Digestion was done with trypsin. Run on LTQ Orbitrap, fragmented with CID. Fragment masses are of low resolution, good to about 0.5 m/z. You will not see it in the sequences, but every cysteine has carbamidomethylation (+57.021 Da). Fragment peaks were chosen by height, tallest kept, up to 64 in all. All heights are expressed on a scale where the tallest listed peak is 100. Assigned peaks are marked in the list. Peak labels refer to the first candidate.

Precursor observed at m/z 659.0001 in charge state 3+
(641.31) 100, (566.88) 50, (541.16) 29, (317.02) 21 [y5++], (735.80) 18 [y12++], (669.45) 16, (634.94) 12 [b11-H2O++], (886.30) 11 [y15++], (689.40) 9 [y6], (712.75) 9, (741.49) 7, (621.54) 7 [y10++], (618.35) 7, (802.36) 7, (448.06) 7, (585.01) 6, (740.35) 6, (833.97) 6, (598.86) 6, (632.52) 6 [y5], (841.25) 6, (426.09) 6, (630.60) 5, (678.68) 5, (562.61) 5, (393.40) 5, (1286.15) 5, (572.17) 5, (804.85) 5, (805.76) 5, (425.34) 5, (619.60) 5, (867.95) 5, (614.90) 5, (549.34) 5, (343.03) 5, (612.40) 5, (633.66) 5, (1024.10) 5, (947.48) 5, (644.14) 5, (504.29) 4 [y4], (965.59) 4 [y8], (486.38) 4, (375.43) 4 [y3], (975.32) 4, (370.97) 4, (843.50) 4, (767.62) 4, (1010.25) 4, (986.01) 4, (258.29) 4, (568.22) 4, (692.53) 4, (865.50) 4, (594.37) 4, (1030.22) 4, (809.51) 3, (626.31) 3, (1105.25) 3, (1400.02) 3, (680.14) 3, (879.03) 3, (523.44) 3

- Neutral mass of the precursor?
  A neutral mass of 1973.978 Da follows from (m/z − 1.00728) × 3.

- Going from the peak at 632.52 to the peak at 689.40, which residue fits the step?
  The match is glycine (G): gap 56.88, residue mass 57.02.

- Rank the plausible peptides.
  GFDSVIDYLLYGQEVTR
Confidence: 99%
Also possible: nothing close

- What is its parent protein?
  Oligopeptidase F (C8U37_11454, A0A2T5IHP8), residues 249 to 265.

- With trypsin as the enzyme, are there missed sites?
  The peptide contains none.